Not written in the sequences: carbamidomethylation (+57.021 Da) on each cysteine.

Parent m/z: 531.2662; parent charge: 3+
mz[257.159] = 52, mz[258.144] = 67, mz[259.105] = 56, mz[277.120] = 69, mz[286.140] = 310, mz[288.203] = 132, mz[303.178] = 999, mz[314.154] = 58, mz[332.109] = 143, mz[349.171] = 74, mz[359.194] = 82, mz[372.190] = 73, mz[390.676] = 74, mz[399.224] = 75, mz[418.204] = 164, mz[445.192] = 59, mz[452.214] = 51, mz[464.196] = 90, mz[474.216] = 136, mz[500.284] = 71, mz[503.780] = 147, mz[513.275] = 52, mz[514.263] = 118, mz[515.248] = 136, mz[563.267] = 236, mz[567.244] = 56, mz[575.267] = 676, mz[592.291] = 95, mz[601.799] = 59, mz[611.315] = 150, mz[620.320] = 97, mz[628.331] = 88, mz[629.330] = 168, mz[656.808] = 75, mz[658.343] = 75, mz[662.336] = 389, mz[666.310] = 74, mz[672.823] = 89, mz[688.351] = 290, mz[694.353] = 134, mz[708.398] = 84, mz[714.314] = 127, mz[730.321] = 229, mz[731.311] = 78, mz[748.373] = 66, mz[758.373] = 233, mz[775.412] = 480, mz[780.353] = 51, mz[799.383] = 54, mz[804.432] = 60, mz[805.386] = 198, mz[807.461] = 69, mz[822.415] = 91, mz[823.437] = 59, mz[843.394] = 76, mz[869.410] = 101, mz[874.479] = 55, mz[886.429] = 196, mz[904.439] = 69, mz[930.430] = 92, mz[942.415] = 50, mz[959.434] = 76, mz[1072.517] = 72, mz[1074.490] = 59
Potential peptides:
1. EFLKEEQLTDDPK | 0.99
Elemental formula: C70H110N16O26
Error: -0.6 ppm
Share of listed intensity explained: 32%
Backbone bonds with an ion: 7 of 12
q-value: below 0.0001
Source protein: Oxidase, FAD binding (MXAN_1676, Q1DBP5)
Neutral mass: 1590.777 Da
Residues whose order the peaks leave open: E1-F2, E5-Q7, D11-K13
Fragment assignments:
mz,ion
575.267,y5+
688.351,y6+
758.373,b6-H2O+
886.429,b7-H2O+
629.330,b5-H2O+
332.109,TDD internal
474.216,y4+
515.248,KEEQ internal
359.194,y3+
658.343,y11++
666.310,b11-NH3++
372.190,b3-H2O+
500.284,b4-H2O+
904.439,b7+
277.120,b2+
601.799,y10++
1074.490,y9+
445.192,LTDD internal
259.105,b2-H2O+
799.383,y7-NH3+

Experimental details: Sample species: Myxococcus xanthus DK 1622. Recorded for this sample: strain: DK1622 background; material: cells. Enzyme used for proteolysis: trypsin. Fragmentation by HCD; spectra measured on Orbitrap Exploris 480.